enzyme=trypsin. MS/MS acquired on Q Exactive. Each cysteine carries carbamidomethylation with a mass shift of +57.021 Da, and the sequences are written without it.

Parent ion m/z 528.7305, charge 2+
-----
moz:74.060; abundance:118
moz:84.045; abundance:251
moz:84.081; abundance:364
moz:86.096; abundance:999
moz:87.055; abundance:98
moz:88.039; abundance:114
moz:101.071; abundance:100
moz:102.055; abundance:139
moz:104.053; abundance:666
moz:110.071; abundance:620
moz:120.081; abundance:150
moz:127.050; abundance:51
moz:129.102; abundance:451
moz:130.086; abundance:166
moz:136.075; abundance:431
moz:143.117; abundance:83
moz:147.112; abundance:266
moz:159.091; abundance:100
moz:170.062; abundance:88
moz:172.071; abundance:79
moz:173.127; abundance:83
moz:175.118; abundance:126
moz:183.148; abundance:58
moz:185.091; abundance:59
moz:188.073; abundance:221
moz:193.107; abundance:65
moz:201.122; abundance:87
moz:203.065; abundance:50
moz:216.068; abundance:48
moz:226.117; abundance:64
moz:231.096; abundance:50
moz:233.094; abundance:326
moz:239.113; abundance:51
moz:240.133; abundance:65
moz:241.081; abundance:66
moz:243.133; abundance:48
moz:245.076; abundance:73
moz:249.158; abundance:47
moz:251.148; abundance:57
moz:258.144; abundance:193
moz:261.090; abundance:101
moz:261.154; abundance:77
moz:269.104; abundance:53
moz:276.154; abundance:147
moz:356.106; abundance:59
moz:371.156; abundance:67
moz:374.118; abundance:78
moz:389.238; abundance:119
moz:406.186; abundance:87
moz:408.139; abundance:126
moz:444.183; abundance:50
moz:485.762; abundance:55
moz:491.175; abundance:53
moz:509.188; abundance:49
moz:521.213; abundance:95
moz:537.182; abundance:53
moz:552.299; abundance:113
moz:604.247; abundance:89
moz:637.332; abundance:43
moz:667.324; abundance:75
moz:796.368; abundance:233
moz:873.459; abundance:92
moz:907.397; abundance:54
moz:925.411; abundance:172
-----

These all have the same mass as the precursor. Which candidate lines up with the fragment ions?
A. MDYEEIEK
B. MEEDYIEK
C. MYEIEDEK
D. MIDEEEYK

Option B. A count of matched b and y ions gives 4 for A, 8 for B, 3 for C and 2 for D.

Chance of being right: 0.99
Fragment assignments: E-H2O immonium = 84.05; K-NH3 immonium = 84.08; L/I immonium = 86.10; D immonium = 88.04; E immonium = 102.06; M immonium = 104.05; y(1)-H2O = 129.10; y(1)-NH3 = 130.09; Y immonium = 136.08; y(1) = 147.11; a(2) = 233.09; internal-IE = 243.13; internal-ED = 245.08; y(2)-H2O = 258.14; b(2) = 261.09; y(2) = 276.15; internal-EED-H2O = 356.11; internal-EED = 374.12; y(3) = 389.24; internal-EDY = 408.14; internal-EEDY = 537.18; y(4) = 552.30; y(5) = 667.32; y(6) = 796.37; y(7)-H2O = 907.40; y(7) = 925.41